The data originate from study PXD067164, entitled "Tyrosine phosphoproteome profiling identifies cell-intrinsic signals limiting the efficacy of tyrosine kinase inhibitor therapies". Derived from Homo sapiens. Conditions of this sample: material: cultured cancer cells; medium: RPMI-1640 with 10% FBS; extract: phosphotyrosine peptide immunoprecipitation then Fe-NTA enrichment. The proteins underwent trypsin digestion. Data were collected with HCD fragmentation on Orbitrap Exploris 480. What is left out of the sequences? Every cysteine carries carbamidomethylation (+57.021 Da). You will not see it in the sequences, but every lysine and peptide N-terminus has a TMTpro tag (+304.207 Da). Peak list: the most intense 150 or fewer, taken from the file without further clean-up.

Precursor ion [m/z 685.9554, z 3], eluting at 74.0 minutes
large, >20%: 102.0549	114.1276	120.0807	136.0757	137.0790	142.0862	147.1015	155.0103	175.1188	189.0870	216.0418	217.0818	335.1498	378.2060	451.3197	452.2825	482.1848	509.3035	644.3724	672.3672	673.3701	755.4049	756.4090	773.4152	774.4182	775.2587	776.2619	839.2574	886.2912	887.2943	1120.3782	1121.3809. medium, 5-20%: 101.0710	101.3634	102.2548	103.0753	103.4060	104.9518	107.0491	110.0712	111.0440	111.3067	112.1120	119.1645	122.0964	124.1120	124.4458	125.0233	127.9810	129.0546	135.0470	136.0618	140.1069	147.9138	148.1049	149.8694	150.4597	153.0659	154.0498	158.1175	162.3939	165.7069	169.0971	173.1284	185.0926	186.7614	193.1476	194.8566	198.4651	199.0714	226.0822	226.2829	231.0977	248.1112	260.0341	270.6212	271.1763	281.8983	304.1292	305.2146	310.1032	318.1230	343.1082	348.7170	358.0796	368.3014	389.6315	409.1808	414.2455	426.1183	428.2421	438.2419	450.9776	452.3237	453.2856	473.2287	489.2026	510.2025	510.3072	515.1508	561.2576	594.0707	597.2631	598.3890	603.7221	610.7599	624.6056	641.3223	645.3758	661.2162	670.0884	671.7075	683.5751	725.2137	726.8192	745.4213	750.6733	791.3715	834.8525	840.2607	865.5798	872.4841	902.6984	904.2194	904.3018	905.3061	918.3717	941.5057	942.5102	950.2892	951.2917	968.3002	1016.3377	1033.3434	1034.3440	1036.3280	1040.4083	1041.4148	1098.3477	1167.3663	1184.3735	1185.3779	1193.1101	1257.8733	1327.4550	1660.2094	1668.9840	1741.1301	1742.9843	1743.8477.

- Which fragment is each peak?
    175.1188 y1 +R
  335.1498 y2 +C
  482.1848 y3 +M[+15.9949]
  725.2137 y4 +Y[+79.9663]
  839.2574 y5 +N
  968.3002 y6 +E
  1184.3735 y8 +SE
  452.2825 b1 +F
  509.3035 b2 +G
  672.3672 b3 +Y
  773.4152 b4 +T
  872.4841 b5 +V
  318.1230 y2-NH3
  661.2162 y4-CH4SO
  775.2587 y5-CH4SO
  904.3018 y6-CH4SO
  950.2892 y6-H2O
  1033.3434 y7-CH4SO
  1120.3782 y8-CH4SO
  755.4049 b4-H2O
  941.5057 b6-H2O
  644.3724 a3
  745.4213 a4
  189.0870 int SE-CO
  199.0714 int SE-H2O
  217.0818 int SE
  358.0796 int NY[+79.9663]
  102.0549 Imm-E
  120.0807 Imm-F
  136.0757 Imm-Y
  216.0418 Imm-Y(ph)
  305.2146 whole tag
  137.0790 Imm-Y 13C
  453.2856 b1 13C
  510.3072 b2 13C
  645.3758 a3 13C
  673.3701 b3 13C
  756.4090 b4-H2O 13C
  774.4182 b4 13C
  776.2619 y5-CH4SO 13C
  840.2607 y5 13C
  905.3061 y6-CH4SO 13C
  951.2917 y6-H2O 13C
  1034.3440 y7-CH4SO 13C
  1121.3809 y8-CH4SO 13C
  1185.3779 y8 13C

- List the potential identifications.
  FGYTVSEENY[+79.9663]M[+15.9949]CR [0.99]

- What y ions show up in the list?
  y1, y2, y3, y4, y5, y6 and y8.